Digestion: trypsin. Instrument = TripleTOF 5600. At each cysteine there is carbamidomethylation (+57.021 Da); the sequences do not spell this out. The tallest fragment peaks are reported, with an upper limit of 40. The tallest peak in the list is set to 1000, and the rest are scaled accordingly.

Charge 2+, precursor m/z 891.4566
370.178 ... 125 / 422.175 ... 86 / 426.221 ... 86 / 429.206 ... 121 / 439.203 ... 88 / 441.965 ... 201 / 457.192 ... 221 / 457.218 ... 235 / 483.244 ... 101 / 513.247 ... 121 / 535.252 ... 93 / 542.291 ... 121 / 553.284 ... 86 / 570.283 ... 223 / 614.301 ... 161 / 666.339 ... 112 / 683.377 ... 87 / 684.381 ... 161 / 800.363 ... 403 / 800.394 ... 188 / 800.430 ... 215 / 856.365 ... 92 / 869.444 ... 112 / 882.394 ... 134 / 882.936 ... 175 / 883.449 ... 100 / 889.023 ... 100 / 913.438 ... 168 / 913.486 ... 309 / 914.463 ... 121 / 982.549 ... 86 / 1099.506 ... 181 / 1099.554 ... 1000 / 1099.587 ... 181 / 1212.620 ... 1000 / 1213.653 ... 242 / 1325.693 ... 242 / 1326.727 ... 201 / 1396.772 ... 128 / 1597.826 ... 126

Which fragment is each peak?
1099.554 (y8); 1212.620 (y9); 1325.693 (y10); 570.283 (b6); 800.394 (y6); 882.936 (precursor-NH3 2+); 614.301 (y5); 1396.772 (y11); 1597.826 (y13); 513.247 (y4); 542.291 (a6); 666.339 (b7-NH3); 869.444 (b8); 683.377 (b7); 426.221 (y3); 982.549 (b9)

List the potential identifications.
SPSNAILWLWTSHNR - 99%

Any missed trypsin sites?
No.

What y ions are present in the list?
y3, y4, y5, y6, y8, y9, y10, y11 and y13.

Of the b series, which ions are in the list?
b6, b7, b8 and b9.